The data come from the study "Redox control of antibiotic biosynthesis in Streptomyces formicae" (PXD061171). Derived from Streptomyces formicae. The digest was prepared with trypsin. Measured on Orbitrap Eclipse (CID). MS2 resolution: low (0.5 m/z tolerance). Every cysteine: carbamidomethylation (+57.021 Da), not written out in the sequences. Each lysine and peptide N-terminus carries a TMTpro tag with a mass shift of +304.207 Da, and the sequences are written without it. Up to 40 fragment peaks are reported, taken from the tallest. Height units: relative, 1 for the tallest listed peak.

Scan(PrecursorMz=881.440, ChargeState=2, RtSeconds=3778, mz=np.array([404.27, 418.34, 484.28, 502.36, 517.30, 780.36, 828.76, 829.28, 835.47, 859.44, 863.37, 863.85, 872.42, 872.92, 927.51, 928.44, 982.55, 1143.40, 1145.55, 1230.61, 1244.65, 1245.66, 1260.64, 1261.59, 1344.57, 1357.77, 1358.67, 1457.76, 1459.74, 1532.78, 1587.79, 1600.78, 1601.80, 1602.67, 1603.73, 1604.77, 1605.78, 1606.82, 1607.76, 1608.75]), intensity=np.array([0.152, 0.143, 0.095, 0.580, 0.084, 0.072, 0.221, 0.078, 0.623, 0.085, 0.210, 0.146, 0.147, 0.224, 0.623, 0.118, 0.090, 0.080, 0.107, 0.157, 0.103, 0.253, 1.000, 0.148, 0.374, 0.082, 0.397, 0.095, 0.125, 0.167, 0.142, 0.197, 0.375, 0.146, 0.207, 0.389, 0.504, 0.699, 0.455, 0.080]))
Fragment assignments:
ion	m/z
y4	502.36
y6 +YD	780.36
y7 +F	927.51
y9 +TD	1143.40
y10 +S	1230.61
y11 +N	1344.57
b1 +L	418.34
b5	835.47
b6 +F	982.55
b7 +Y	1145.55
b8 +D	1260.64
b10 +QA	1459.74
b11 +Q	1587.79
y4-H2O	484.28
precursor-H2O²⁺	872.42
y7+i	928.44
b8+i	1261.59
Sequence: LNSTDFYDQAQR
ID confidence: confident, 99%
Calculated mass: 1760.8654 Da; Intensity explained: 46%; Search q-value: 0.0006; Source protein: ABC transport protein BldKB (KY5_5222c, A0A291QEL2); Location: 465-476; Protein's organism: Streptomyces formicae; Measured neutral mass: 1760.865 Da; Termini: one end was not made by the enzyme